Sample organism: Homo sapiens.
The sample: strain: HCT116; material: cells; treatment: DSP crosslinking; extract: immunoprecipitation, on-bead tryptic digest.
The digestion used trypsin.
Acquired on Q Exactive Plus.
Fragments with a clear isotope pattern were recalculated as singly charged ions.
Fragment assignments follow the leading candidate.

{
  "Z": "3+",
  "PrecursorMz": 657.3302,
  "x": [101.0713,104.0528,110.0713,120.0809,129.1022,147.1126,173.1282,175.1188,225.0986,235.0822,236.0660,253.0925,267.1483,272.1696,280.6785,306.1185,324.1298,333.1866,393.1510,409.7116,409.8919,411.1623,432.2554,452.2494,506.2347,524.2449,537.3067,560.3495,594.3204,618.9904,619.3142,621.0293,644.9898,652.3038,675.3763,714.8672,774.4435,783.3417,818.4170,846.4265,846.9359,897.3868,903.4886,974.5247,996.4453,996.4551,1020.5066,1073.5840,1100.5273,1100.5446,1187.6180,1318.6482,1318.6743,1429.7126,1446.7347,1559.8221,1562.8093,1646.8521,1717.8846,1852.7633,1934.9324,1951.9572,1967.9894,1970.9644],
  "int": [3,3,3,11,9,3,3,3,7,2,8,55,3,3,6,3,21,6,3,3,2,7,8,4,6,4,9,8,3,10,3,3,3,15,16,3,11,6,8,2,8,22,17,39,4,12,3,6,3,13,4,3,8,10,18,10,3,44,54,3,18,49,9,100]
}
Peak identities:
101.0713  imm. Q
104.0528  imm. M
110.0713  imm. H
175.1188  y1
225.0986  a2
235.0822  b2-H2O
253.0925  b2
280.6785  y5²⁺
306.1185  b3-H2O
324.1298  b3
333.1866  y3
393.1510  b4-H2O
411.1623  b4
432.2554  y4
452.2494  y8²⁺
506.2347  b5-H2O
524.2449  b5
560.3495  y5
594.3204  y11²⁺
618.9904  y17³⁺
652.3038  b6
675.3763  y6
714.8672  y13-H2O²⁺
774.4435  y7
783.3417  b7
897.3868  b8
903.4886  y8
974.5247  y9
996.4551  b9
1073.5840  y10
1318.6743  y12
1429.7126  y13-NH3
1446.7347  y13
1559.8221  y14
1646.8521  y15
1717.8846  y16
Suggested sequence: DHASIQMNVAEVDKVTGR
Estimated confidence: almost certain
Runners-up: -
Modified residues: none
Formula: C81H136N26O29S
Theoretical neutral mass: 1968.9687 Da
Intensity explained: 61%
Bond coverage: 16 of 17
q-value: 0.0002
Protein: Small ribosomal subunit protein eS21 (RPS21, P63220)
Location: 28-45
Protein's organism: Homo sapiens
Measured neutral mass: 1968.969 Da